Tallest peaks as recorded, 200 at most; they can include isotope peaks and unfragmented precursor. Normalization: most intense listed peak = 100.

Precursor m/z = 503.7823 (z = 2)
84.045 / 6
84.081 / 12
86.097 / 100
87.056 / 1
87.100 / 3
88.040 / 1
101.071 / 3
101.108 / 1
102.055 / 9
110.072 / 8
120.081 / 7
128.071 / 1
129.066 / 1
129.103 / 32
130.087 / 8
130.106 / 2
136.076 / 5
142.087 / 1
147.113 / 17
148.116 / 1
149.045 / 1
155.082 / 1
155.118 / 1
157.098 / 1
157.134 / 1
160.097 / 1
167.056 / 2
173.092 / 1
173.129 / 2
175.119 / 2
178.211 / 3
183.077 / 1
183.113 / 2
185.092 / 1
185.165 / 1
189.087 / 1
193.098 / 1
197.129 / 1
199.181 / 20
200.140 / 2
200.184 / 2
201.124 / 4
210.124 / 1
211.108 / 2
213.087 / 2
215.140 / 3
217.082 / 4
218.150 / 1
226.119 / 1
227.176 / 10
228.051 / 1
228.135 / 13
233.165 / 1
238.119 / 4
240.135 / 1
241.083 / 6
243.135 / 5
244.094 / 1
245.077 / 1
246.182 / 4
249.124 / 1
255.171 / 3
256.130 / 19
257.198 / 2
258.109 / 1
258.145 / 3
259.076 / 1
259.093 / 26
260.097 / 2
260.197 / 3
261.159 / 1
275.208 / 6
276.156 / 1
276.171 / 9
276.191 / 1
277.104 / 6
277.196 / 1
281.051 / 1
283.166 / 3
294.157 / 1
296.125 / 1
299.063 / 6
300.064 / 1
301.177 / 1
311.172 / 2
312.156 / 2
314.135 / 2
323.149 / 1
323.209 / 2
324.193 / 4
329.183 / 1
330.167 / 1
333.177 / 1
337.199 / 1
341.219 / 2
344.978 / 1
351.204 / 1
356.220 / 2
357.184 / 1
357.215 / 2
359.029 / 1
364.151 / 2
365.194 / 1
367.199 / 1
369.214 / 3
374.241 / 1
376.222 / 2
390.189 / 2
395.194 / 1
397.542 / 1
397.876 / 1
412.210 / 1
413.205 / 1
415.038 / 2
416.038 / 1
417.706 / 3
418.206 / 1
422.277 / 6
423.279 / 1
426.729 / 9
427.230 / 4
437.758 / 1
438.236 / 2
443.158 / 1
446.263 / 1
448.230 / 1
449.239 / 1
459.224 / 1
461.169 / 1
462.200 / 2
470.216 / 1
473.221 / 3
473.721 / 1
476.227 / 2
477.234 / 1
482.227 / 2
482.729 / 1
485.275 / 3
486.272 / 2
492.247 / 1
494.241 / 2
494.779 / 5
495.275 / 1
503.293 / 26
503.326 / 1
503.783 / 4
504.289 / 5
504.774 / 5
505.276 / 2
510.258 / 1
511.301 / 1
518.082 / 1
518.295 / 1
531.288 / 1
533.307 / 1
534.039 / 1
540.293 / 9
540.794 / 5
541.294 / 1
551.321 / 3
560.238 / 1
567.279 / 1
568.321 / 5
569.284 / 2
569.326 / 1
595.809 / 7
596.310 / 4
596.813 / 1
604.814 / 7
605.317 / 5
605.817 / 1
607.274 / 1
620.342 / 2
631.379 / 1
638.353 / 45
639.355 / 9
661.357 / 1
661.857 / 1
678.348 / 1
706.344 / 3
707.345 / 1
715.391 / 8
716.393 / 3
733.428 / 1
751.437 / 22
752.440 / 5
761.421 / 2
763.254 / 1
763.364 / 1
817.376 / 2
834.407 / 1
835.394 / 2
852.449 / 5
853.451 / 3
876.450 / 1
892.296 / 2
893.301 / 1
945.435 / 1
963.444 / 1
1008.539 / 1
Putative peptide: KFN(+0.98)LINEK - 95%
Mods: deamidation on N3; Elemental formula: C46H75N11O14; Mass error: +0.5 ppm; Backbone bonds with an ion: 4 of 7; Observed mass: 1005.550 Da; Stretches of unproven order: K1-F2, N3-I5
Peaks accounted for: 86.097 [L/I immonium] | 129.103 [y1-H2O] | 147.113 [y1] | 84.081 [K-NH3 immonium] | 102.055 [E immonium] | 276.171 [b2] | 130.087 [y1-NH3] | 120.081 [F immonium] | 84.045 [E-H2O immonium] | 243.135 [y4-H2O(2+)] | 494.779 [parent-H2O(2+)] | 503.783 [parent(2+)] | 87.100 [L/I immonium isotope] | 485.275 [y4-H2O] | 258.145 [y2-H2O] | 486.272 [b4-H2O] | 357.215 [b6-H2O(2+)] | 390.189 [y3] | 341.219 [int(LIN)] | 130.106 [y1-H2O isotope] | 276.156 [y2] | 357.184 [y6-H2O(2+)] | 148.116 [y1 isotope] | 495.275 [parent-H2O(2+) isotope] | 87.056 [N immonium] | 101.108 [a1]

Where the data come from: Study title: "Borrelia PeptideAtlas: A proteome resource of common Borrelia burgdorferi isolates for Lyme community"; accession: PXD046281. Taxon: Borreliella burgdorferi. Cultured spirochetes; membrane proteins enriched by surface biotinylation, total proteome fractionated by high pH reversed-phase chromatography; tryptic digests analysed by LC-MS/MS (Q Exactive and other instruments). Experimental condition: run type: fraction series; strain: B31-5A4; extract: total proteome, high pH reversed-phase fractionation; fraction: fraction 8.